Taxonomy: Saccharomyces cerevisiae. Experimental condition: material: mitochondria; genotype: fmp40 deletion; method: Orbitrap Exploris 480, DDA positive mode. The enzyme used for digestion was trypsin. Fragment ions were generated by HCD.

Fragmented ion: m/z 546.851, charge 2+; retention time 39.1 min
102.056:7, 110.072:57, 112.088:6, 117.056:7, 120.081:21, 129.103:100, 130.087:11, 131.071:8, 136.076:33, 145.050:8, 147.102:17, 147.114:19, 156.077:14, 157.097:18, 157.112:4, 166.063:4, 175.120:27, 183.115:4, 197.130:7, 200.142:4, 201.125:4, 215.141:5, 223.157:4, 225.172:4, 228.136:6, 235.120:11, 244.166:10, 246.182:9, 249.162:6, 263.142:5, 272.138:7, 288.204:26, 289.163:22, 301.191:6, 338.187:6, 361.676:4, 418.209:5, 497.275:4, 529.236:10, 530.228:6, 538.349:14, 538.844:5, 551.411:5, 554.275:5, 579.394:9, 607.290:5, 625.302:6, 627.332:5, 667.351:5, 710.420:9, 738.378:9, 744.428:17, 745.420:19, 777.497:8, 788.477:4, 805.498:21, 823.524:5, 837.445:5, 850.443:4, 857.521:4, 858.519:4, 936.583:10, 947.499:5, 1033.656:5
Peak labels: {"imm E": 102.056, "imm R-NH3": 112.088, "y1": 175.120, "y2": 288.204, "y4-NH3": 497.275, "b5": 579.394, "y6": 710.420, "a7": 777.497, "b7-NH3": 788.477, "b7": 805.498, "y8": 936.583}
Putative peptide: RILPVPELR
Assignment confidence: 0.99
Lower-ranked matches: none in contention
Modified residues: none
Calculated mass: 1091.6815 Da
Intensity explained: 18%
Bond coverage: 5 of 8
Protein: Presequence protease, mitochondrial (CYM1, P32898)
Organism: Saccharomyces cerevisiae